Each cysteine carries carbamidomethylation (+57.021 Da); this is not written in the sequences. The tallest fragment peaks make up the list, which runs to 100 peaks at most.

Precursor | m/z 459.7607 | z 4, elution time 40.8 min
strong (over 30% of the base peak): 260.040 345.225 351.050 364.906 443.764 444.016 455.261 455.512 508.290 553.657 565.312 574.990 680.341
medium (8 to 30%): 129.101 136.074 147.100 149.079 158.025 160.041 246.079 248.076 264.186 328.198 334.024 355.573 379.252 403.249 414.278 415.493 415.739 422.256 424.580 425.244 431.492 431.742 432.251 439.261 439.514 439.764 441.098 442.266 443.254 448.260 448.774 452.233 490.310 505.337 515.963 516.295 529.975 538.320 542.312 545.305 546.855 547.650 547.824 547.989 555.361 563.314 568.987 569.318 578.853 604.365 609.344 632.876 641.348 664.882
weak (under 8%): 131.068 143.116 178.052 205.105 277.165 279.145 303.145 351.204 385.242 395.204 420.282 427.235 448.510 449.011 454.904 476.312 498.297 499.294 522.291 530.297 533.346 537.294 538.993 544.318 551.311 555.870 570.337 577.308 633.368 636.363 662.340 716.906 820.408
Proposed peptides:
#1 LARTLKRLGM(+15.99)DGYRGI	almost certain, 99%
Modified residues: oxidation on M10; Elemental formula: C79H138N26O22S; Calculated mass: 1835.0200 Da; Precursor error: -3.4 ppm; Share of listed intensity explained: 43%; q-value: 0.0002; Source protein: Lysozyme C (LYZ, P61626); Location: 26-41
Ion assignments:
444.02: p-CH4SO++++ M+1
443.76: p-CH4SO++++
574.99: y15+++
565.31: y5
508.29: y4
455.26: p-H2O++++
680.34: y6
455.51: p-NH3++++
345.23: y3
431.49: y15++++
136.07: imm. Y
424.58: b11+++
431.74: y15++++ M+1
641.35: y11++
568.99: b15+++
555.36: b5
609.34: y11-CH4SO++
578.85: b10++
664.88: b12++
505.34: b9++
328.20: y3-NH3
425.24: b4-NH3
420.28: b7++
570.34: b10-NH3++
551.31: y14+++
636.36: b11++

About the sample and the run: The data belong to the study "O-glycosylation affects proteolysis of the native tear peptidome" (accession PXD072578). Species of origin: Homo sapiens. Enzyme: none (no digestion step). Setup: Orbitrap Eclipse, HCD.